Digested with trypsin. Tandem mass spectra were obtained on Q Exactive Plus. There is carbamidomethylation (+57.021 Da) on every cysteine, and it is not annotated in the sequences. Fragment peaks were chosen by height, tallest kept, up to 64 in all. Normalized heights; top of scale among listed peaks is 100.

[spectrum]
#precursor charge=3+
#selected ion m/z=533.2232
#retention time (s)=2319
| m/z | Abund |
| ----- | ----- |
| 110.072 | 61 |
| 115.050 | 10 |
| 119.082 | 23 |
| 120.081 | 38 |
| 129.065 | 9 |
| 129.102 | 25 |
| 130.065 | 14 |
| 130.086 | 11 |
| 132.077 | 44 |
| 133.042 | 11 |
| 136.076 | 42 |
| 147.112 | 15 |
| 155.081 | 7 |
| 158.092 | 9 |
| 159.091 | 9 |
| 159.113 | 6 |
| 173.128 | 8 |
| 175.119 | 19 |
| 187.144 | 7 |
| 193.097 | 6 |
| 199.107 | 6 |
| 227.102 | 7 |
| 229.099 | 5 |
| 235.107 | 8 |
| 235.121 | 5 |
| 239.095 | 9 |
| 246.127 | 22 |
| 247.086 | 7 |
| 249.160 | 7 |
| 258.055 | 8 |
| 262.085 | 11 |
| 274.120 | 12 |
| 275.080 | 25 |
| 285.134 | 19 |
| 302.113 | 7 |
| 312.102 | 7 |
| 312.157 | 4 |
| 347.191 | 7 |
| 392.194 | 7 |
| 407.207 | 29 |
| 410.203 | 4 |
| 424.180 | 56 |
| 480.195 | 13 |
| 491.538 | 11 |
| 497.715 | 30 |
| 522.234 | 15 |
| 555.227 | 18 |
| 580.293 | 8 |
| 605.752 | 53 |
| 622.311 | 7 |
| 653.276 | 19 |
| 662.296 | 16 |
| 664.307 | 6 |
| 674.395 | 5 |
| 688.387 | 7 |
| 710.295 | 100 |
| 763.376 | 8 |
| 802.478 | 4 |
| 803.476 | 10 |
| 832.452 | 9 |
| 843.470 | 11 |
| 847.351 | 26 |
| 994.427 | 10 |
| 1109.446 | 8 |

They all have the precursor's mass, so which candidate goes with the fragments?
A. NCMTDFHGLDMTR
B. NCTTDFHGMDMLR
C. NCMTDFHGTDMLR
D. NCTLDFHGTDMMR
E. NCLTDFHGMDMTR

Best fit: E
The b and y ions that match come to 5 for A, 3 for B, 3 for C, 11 for D and 14 for E.

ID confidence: 0.99
Fragment matches:
| m/z | ion |
|---|---|
| 175.119 | y1 |
| 407.207 | y3 |
| 522.234 | y4 |
| 653.276 | y5 |
| 710.295 | y6 |
| 847.351 | y7 |
| 424.180 | y7^2 |
| 994.427 | y8 |
| 497.715 | y8^2 |
| 1109.446 | y9 |
| 555.227 | y9^2 |
| 605.752 | y10^2 |
| 662.296 | y11^2 |
| 275.080 | b2 |
| 158.092 | y1-17 |
| 258.055 | b2-17 |
| 247.086 | a2 |
| 246.127 | internal CL-28 |
| 274.120 | internal CL |
| 285.134 | internal FH |
| 110.072 | imm. H |
| 120.081 | imm. F |
| 133.042 | imm. C(cam) |